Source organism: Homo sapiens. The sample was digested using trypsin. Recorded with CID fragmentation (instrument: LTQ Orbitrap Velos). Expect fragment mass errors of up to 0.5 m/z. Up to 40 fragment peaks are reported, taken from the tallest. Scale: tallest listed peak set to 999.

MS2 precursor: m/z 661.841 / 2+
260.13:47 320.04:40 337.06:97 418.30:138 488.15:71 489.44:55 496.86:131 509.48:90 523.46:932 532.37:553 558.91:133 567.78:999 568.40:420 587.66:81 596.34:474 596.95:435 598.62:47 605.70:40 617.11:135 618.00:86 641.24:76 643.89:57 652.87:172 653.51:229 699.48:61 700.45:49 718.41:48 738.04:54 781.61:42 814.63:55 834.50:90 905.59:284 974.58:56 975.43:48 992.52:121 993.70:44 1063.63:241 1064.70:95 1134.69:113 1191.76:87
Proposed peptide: APGPWDPLASAAGL [0.99]
Mods: none
Elemental formula: C61H91N15O18
Explained intensity: 32%
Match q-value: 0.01
Protein: DnaJ homolog subfamily B member 6 (DNAJB6, O75190)
Protein positions: 288-301
Organism: Homo sapiens
Observed mass: 1321.667 Da
Specificity: one end was not made by the enzyme
Stretches of unproven order: A1-W5, P7-L8
Peak annotations:
260.13 47 y3
320.04 40 ?
337.06 97 ?
418.30 138 y5
488.15 71 ?
489.44 55 y6
496.86 131 ?
509.48 90 b5
523.46 932 ?
532.37 553 ?
558.91 133 ?
567.78 999 ?
568.40 420 ?
587.66 81 ?
596.34 474 a6
596.95 435 ?
598.62 47 ?
605.70 40 ?
617.11 135 ?
618.00 86 ?
641.24 76 ?
643.89 57 ?
652.87 172 precursor-H2O²⁺
653.51 229 ?
699.48 61 y8
700.45 49 ?
718.41 48 ?
738.04 54 ?
781.61 42 ?
814.63 55 y9
834.50 90 b8
905.59 284 b9
974.58 56 b10-H2O
975.43 48 ?
992.52 121 b10
993.70 44 b10+i
1063.63 241 b11
1064.70 95 b11+i
1134.69 113 b12
1191.76 87 b13